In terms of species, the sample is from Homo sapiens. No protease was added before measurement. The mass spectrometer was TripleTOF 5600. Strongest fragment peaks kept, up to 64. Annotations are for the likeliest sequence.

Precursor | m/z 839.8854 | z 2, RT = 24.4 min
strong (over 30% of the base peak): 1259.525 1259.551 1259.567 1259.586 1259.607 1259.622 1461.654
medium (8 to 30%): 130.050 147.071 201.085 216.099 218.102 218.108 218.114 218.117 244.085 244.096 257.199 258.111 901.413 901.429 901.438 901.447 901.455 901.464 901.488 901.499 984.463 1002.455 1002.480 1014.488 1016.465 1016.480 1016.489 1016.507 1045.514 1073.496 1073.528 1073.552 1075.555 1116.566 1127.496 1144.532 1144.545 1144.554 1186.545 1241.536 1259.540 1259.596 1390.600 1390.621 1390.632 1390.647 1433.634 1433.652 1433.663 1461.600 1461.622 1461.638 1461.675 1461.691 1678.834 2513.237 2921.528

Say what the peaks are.
y2 218.114; b2 244.096; b7 901.413; b8 1002.455; b9 1073.496; b10 1144.532; b11 1259.567; b12 1390.600; b13 1461.638; y1-NH3 130.050; y2-NH3 201.085; b8-H2O 984.463; b10-NH3 1127.496; b11-H2O 1241.536; a2 216.099; a9 1045.514; a13 1433.634; int(AAD) 258.111

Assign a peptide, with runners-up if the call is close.
NEDLRSWTAADMAAQ
Posterior probability: 0.99